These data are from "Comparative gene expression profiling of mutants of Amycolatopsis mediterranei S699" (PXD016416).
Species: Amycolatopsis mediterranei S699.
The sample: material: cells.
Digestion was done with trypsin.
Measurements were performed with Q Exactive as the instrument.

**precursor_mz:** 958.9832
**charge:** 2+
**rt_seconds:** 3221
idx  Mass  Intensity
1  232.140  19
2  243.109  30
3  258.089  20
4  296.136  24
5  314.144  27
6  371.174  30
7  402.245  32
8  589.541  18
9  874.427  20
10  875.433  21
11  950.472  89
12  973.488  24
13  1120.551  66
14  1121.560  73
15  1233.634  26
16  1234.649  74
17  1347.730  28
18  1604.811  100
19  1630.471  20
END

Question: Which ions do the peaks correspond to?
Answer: 232.140: y2, 243.109: b2, 258.089: internal-PC[Carbamidomethyl], 296.136: b3-H2O, 314.144: b3, 371.174: internal-PC[Carbamidomethyl]I, 402.245: y4, 874.427: y8, 875.433: y8 isotope, 950.472: prec-NH3 2+, 973.488: y9, 1120.551: y10, 1121.560: y10 isotope, 1233.634: y11

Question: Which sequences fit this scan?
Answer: QNAPC[Carbamidomethyl]IIFVDEIDAVGR
Certainty: 99%

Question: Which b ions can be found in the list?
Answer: b2 and b3.

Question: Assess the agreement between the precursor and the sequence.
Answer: theoretical_mz=958.9804; error=+2.9 ppm.

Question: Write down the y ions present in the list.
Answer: y2, y4, y8, y9, y10 and y11.

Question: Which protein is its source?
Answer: ATP-dependent zinc metalloprotease FtsH (ftsH, A0A9R0UDY3), residues 261 to 277.